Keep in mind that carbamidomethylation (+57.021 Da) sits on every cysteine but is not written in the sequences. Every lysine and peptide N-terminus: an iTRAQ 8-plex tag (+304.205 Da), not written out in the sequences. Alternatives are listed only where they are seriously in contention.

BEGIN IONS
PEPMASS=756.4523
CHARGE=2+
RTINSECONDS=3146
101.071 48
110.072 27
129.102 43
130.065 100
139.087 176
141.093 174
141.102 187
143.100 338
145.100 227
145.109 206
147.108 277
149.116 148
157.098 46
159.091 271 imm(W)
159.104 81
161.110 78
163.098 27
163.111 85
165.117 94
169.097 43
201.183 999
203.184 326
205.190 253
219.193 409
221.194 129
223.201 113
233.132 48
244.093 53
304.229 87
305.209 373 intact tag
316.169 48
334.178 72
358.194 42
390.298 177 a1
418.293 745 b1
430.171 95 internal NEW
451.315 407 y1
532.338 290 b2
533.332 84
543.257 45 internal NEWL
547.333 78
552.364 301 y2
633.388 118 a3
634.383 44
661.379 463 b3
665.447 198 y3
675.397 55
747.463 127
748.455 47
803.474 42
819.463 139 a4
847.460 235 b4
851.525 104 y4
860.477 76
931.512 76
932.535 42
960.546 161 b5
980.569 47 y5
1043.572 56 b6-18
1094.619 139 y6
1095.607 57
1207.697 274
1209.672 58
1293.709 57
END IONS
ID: INEWLTK [99%]
PTMs: only the fixed ones | Molecular formula: C56[13C]14H114N16[15N]2O18 | Monoisotopic mass: 1510.8969 Da | Precursor mass error: -4.5 ppm | Share of listed intensity explained: 42% | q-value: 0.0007 | Protein match: Caldesmon (CALD1, Q05682) | Protein's organism: Homo sapiens | Precursor neutral mass: 1510.890 Da
Another precursor seems to contribute: LEQGQAIDDLMPAQK (3+, m/z 755.75): 547.333 [b2], 675.397 [b3], 747.463 [y4], 860.477 [b5], 931.512 [b6]

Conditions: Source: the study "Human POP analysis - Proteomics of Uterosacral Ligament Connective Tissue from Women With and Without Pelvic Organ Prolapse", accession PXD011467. Taxonomy: Homo sapiens. Recorded for this sample: material: uterosacral ligament connective tissue. Peptides were generated by digestion with trypsin. What were the spectra measured on? Q Exactive.